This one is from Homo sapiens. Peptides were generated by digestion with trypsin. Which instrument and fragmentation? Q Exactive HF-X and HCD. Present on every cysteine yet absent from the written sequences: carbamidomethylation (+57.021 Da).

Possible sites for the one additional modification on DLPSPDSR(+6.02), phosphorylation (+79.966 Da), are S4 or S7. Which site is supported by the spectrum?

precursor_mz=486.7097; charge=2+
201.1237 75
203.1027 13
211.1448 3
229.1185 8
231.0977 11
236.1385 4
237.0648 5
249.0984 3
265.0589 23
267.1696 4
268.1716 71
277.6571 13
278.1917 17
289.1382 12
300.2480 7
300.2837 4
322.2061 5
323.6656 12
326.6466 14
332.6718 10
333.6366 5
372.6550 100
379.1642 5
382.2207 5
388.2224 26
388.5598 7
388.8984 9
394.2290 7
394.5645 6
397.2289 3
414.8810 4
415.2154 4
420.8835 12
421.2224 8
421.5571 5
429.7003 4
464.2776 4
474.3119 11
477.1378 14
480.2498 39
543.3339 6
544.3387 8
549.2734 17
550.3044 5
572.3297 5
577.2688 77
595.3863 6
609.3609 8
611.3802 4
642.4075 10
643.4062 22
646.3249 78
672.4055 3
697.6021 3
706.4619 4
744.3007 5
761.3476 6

The site is S4: DLPS(+79.97)PDSR(+6.02). The signal assigned to y2 at 268.1716 and y4 at 480.2498 is compatible with S4 and not with S7.

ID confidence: good
Peak annotations: {"y2": 268.1716, "y4": 480.2498, "y6": 744.3007, "y6++": 372.6550, "b2": 229.1185, "y5-H3PO4": 549.2734, "y6-H3PO4": 646.3249, "y6-H3PO4++": 323.6656, "a2": 201.1237, "internal-LP": 211.1448, "internal-PS(+79.97)-CO": 237.0648, "internal-PS(+79.97)": 265.0589, "internal-PS(+79.97)PD": 477.1378}